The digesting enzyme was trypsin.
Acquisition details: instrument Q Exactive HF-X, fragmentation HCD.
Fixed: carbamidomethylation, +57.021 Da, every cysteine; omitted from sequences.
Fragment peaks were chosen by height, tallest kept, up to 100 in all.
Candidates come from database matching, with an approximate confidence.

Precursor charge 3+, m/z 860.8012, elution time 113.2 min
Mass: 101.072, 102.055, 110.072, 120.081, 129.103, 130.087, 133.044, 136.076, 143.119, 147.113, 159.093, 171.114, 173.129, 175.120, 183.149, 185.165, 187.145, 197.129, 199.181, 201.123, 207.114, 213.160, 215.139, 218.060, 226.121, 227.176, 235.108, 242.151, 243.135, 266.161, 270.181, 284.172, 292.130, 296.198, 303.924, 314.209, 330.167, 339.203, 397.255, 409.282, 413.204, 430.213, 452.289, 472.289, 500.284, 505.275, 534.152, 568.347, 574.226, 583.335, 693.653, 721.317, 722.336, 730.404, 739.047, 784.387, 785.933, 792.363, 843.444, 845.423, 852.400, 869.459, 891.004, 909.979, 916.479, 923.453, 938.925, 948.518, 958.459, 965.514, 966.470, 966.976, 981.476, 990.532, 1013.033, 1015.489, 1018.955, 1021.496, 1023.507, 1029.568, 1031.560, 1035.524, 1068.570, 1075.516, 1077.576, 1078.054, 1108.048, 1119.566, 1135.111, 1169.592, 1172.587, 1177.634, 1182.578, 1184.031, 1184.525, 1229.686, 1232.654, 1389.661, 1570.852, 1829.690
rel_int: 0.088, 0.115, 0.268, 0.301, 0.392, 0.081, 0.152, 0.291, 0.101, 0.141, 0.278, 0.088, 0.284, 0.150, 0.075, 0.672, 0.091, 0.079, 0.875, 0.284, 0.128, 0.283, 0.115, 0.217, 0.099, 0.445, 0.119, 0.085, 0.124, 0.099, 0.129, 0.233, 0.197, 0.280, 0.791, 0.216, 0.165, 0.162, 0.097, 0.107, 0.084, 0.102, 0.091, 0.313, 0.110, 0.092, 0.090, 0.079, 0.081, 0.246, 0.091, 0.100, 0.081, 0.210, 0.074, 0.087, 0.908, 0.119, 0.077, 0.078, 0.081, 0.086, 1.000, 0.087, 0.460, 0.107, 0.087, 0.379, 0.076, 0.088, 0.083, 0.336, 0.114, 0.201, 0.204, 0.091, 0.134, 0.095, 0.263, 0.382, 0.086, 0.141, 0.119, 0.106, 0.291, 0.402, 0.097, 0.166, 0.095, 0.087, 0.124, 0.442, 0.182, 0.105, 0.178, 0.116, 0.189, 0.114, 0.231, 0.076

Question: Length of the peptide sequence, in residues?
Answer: It has 23 residues.

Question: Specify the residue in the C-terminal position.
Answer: Arginine, i.e. R.

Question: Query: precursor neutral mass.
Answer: That works out to 2579.382 Da: (m/z − 1.00728) × 3.

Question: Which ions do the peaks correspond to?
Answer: 175.12: y(1) | 472.29: y(4) | 990.53: y(9) | 1119.57: y(10) | 1232.65: y(11) | 1570.85: y(14) | 785.93: y(14)²⁺ | 891.00: y(16)²⁺ | 948.52: y(17)²⁺ | 1013.03: y(18)²⁺ | 1077.58: y(19)²⁺ | 1177.63: y(21)²⁺ | 227.18: b(2) | 314.21: b(3) | 916.48: y(8)-NH3 | 1068.57: y(19)-H2O²⁺ | 296.20: b(3)-H2O | 409.28: b(4)-H2O | 199.18: a(2) | 330.17: internal-SIE | 339.20: internal-LPQ | 452.29: internal-LPQL | 101.07: Imm-Q | 102.06: Imm-E | 120.08: Imm-F

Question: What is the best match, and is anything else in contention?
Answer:
- IISIEEDPLPQLLEGGFEKPLSR - 99%

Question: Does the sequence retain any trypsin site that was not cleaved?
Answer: None.